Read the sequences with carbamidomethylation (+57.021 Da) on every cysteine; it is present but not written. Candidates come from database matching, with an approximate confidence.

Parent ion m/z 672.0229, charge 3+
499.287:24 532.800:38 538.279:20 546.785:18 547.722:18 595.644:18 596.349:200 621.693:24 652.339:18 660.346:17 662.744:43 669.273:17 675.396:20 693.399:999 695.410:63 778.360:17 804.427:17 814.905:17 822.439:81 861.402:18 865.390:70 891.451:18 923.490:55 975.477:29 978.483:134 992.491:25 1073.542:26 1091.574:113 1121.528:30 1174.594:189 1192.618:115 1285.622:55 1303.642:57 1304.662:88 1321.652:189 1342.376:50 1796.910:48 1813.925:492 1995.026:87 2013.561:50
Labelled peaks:
m/z 499.287: y4
m/z 596.349: y5
m/z 693.399: y6
m/z 822.439: y7
m/z 923.490: y8
m/z 1813.925: y16
m/z 669.273: b6
m/z 865.390: b8
m/z 978.483: b9
m/z 1091.574: b10
m/z 1192.618: b11
m/z 1321.652: b12
m/z 804.427: y7-H2O
m/z 1796.910: y16-NH3
m/z 1073.542: b10-H2O
m/z 1174.594: b11-H2O
m/z 1303.642: b12-H2O
Candidate: TVSEDHPVLLTEPPLNPR - fairly confident, 90%
Modifications: none; Formula: C89H144N24O29; Calculated mass: 2013.0531 Da; Mass error: -3.1 ppm; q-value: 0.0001; Protein's organism: Periconia digitata; Neutral mass: 2013.047 Da

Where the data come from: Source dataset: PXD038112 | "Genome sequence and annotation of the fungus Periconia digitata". The sample was obtained from Periconia digitata. Sample details: strain: Y3 (CNCM I-4278); material: mycelium. Digestion enzyme: trypsin. What were the spectra measured on? timsTOF Pro.